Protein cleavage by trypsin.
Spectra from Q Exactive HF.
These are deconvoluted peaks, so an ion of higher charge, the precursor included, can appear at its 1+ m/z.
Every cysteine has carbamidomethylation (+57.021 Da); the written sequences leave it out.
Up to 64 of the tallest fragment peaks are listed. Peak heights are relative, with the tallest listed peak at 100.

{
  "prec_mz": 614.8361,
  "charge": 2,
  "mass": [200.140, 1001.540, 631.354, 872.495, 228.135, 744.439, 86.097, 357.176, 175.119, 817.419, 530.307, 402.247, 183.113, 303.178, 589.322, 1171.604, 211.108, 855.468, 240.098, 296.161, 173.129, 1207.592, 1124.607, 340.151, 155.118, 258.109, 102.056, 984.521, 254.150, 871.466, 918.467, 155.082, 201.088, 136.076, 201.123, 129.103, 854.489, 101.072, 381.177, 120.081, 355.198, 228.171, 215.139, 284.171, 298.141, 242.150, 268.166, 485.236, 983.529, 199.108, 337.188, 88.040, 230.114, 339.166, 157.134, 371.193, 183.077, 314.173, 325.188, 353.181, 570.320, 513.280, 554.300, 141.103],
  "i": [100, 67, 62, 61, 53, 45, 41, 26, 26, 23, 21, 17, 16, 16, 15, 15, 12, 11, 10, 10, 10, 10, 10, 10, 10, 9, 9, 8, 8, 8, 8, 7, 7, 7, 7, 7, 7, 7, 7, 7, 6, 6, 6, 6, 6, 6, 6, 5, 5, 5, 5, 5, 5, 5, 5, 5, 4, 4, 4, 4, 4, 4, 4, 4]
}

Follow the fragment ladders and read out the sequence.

The precursor m/z of 614.8361 at charge 2+ translates to a neutral mass of 1227.658 Da.

With water plus a proton (19.018) as the starting point, the y ladder from the C-terminus reads:
y1 175.119: +156.101 = R
y2 303.178: +128.059 = Q
y3 402.247: +99.069 = V
y4 530.307: +128.060 = Q
y5 631.354: +101.047 = T
y6 744.439: +113.085 = L/I
y7 872.495: +128.056 = Q
y8 1001.540: +129.045 = E
MH+ minus the last y ion: 227.12 = a gap, perhaps A + R, or L/I + N, or Q + V

Beginning at a proton (1.007), read the b ions from the N-terminus:
b2 228.135: +227.128 = a gap, perhaps A + R, or L/I + N, or Q + V
b3 357.176: +129.041 = E
b4 485.236: +128.060 = Q

So far the sequence reads <227.128>EQLTQVQR, with masses in place of the unread parts. L = Leu or Ile.

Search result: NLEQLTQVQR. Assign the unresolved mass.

The gap of 227.128 is NL, calculated 227.127.
Calculated mass 1227.657 Da; observed 1227.658 Da.

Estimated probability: 0.99
Ions assigned: 86.097 [immonium L/I], 101.072 [immonium Q], 102.056 [immonium E], 175.119 [y1], 200.140 [a2], 211.108 [b2-NH3], 215.139 [int. LT], 228.135 [b2], 230.114 [int. TQ], 240.098 [int. EQ-H2O], 242.150 [int. QL], 258.109 [int. EQ], 303.178 [y2], 339.166 [b3-H2O], 340.151 [b3-NH3], 353.181 [int. LEQ-H2O], 357.176 [b3], 371.193 [int. LEQ], 402.247 [y3], 485.236 [b4], 513.280 [y4-NH3], 530.307 [y4], 631.354 [y5], 744.439 [y6], 854.489 [y7-H2O], 855.468 [y7-NH3], 872.495 [y7], 983.529 [y8-H2O], 984.521 [y8-NH3], 1001.540 [y8]